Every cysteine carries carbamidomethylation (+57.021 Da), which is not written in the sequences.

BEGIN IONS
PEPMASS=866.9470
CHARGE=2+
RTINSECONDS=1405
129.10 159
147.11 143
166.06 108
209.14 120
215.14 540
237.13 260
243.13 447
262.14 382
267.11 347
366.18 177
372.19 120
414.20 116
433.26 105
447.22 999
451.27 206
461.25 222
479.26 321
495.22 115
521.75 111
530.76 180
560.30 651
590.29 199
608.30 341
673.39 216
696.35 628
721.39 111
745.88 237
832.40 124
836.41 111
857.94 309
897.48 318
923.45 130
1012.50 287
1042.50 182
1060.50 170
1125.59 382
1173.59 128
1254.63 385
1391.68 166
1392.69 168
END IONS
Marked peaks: y1 at 147.11 | y2 at 262.14 | y4 at 447.22 | y5 at 560.30 | y6 at 673.39 | y8 at 897.48 | y9 at 1012.50 | y10 at 1125.59 | y11 at 1254.63 | y12 at 1391.68 | y12++ at 696.35 | y13++ at 745.88 | b2 at 243.13 | b4 at 479.26 | b5 at 608.30 | b6 at 721.39 | b7 at 836.41 | b8 at 923.45 | b9 at 1060.50 | b9++ at 530.76 | b10 at 1173.59 | y1-H2O at 129.10 | y3-H2O at 372.19 | b4-H2O at 461.25 | b5-H2O at 590.29 | b9-H2O at 1042.50 | b9-H2O++ at 521.75 | a2 at 215.14 | a4 at 451.27 | prec-H2O++ at 857.94 | int VH-CO at 209.14 | int VH at 237.13 | int HE at 267.11 | int VHE at 366.18 | int IGQD at 414.20 | int HELD at 495.22 | y12 isotope at 1392.69
Candidates, best first:
- EIVHELDSHIIGQDK | 99%
Modified residues: none | Precursor error: +0.2 ppm | Explained intensity: 97% | From protein: ATP-dependent protease ATPase subunit HslU (hslU, B6EML9) | Protein positions: 8-22 | Neutral mass: 1731.879 Da

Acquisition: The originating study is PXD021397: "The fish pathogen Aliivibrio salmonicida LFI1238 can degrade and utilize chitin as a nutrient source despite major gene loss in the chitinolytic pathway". Sample organism: Aliivibrio salmonicida LFI1238. Conditions of this sample: strain: LFI1238; medium: minimal medium with 1% beta-chitin as sole carbon source; time: mid-exponential phase. Enzymatic digestion was performed using trypsin. Tandem mass spectra were obtained on Q Exactive by means of HCD fragmentation.